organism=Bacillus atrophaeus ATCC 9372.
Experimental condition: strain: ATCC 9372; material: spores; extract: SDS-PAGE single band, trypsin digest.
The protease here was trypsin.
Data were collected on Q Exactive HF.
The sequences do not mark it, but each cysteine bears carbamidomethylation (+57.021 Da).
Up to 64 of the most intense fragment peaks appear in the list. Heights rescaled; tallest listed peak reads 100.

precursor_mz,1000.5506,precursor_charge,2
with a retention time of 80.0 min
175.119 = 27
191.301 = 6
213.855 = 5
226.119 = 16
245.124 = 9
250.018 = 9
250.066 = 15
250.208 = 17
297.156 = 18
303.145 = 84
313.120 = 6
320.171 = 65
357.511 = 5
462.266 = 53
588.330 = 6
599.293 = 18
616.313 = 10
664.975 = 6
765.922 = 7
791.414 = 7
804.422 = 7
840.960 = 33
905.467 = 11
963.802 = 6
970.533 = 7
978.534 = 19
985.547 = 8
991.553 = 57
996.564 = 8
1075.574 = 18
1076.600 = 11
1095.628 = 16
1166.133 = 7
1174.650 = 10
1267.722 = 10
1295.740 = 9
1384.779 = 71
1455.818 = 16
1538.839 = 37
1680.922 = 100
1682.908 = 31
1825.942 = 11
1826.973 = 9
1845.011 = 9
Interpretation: YRPQAPIVAVTVNESISR [99%]
Theoretical neutral mass: 1999.0851 Da | Matched intensity: 76% | Precursor neutral mass: 1999.087 Da | Residues the ladder does not order: Y1-R2, P3-Q4, P6-I7, N13-E14, S15-S17
Labelled peaks:
175.119 y1
226.119 int. PQ
245.124 y2-NH3
297.156 int. PQA
303.145 b2-NH3
320.171 b2
462.266 y4
599.293 b5-NH3
616.313 b5
804.422 y7
840.960 y16++
905.467 y8
991.553 p-H2O++
996.564 b9
1075.574 y10
1095.628 b10
1174.650 y11
1295.740 b12
1384.779 y13
1455.818 y14
1538.839 b14
1680.922 y16